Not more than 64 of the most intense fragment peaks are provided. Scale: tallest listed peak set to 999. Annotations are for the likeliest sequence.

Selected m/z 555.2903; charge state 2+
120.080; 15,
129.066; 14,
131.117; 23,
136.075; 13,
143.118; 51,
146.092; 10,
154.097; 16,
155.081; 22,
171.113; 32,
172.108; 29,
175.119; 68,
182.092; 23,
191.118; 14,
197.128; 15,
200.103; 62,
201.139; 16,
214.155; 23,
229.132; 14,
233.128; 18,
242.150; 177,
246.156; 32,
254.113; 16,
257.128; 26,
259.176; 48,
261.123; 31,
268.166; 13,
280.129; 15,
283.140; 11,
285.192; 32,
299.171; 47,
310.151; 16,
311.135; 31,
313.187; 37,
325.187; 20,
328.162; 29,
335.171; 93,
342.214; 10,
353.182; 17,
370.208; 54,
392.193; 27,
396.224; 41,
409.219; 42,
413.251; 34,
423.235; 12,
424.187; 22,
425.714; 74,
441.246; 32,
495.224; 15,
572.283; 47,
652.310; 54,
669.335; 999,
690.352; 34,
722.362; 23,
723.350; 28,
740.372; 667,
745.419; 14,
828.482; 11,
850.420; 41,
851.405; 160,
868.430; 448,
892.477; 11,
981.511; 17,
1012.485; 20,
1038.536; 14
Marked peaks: 129.066 b2, 136.075 imm Y, 143.118 int. GI-CO, 171.113 int. GI, 172.108 int. QA-CO, 175.119 y1, 200.103 int. QA, 214.155 a3, 229.132 y2-NH3, 233.128 int. PY-CO, 242.150 b3, 246.156 y2, 261.123 int. PY, 299.171 int. GIQ, 313.187 int. IQA, 335.171 y5^2, 342.214 a4, 353.182 b4-NH3, 370.208 b4, 392.193 y3-NH3, 409.219 y3, 413.251 a5, 423.235 b5-H2O, 424.187 int. PYY, 441.246 b5, 495.224 int. APYY, 572.283 y4, 652.310 y5-NH3, 669.335 y5, 723.350 y6-NH3, 740.372 y6, 851.405 y7-NH3, 868.430 y7, 981.511 y8, 1038.536 y9
Proposed peptides:
* AGIQAPYYAR [near certain]
PTMs: none
Calculated mass: 1108.5665 Da
Mass error: -0.4 ppm
Cleavages seen: 9 of 9
From protein: Pectin or pectate lyase-like protein Polysaccharide lyase family 1 (Fjoh_2456, A5FH37)
Position in protein: 84-93
Protein's organism: Flavobacterium johnsoniae
Measured neutral mass: 1108.566 Da

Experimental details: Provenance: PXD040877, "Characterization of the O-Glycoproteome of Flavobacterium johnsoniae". Taxon: Flavobacterium johnsoniae UW101. Conditions of this sample: strain: UW101; extract: SDS-PAGE gel bands, trypsin digest. Peptides were produced with trypsin as the protease. Recorded on Orbitrap Fusion Lumos.